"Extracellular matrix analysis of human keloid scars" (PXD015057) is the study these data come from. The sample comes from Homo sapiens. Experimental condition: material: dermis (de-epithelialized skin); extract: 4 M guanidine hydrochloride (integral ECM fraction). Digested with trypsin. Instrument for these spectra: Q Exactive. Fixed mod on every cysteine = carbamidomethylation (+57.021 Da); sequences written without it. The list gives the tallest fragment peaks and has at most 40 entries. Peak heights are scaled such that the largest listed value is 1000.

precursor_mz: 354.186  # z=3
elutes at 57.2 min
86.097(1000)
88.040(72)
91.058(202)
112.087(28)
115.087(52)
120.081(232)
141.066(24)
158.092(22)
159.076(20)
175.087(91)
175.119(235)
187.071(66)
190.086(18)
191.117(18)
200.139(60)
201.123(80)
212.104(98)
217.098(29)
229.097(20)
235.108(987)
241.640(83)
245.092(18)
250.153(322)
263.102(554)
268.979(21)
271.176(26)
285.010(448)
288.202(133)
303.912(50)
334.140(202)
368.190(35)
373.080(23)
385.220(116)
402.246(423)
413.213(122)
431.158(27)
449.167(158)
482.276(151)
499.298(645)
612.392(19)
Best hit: DFADIPNLR
Reliability: 99%
Monoisotopic mass: 1059.5349 Da; Matched intensity: 81%; Organism: Homo sapiens; Measured neutral mass: 1059.536 Da; Stretches of unproven order: D1-F2
Peaks accounted for:
ion	m/z
imm L/I	86.097
a1	88.040
imm R-NH3	112.087
imm F	120.081
y1-NH3	158.092
int. AD-CO	159.076
y1	175.119
int. AD	187.071
int. PN	212.104
a2	235.108
y4-NH3(2+)	241.640
b2-H2O	245.092
y4(2+)	250.153
b2	263.102
y2-NH3	271.176
y2	288.202
b3	334.140
y3-NH3	385.220
y3	402.246
b4-H2O	431.158
b4	449.167
y4-NH3	482.276
y4	499.298